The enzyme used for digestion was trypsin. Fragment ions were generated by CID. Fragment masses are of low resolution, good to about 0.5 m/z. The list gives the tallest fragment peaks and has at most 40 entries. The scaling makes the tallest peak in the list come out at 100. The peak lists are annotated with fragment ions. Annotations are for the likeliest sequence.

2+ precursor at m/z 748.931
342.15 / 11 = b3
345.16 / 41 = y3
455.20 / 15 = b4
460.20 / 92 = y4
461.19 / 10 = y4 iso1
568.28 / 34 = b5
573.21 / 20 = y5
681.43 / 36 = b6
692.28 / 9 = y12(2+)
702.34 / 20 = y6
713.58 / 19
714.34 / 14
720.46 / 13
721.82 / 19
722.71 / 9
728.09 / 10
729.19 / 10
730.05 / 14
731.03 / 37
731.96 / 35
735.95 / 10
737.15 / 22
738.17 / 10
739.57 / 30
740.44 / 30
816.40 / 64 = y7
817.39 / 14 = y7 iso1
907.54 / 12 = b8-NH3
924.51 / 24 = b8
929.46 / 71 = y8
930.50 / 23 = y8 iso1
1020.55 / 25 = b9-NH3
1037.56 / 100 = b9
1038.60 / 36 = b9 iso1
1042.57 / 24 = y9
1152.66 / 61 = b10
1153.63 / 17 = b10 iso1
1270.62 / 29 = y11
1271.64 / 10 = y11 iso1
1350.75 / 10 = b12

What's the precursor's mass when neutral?
Taking the proton mass 1.00728 off the m/z and then multiplying by 2 gives 1495.847 Da.

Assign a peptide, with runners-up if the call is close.
  ILDLLLNEIDPTK (very strong)

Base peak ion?
The signal at m/z 1037.56 is annotated b9: the first 9 residues (ILDLLLNEI), charge 1+.

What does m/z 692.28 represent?
Ion y12(2+) is the peak at m/z 692.28: the last 12 residues (LDLLLNEIDPTK), charge 2+.

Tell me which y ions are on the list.
y3, y4, y5, y6, y7, y8, y9, y11 and y12.

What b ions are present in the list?
b3, b4, b5, b6, b8, b9, b10 and b12.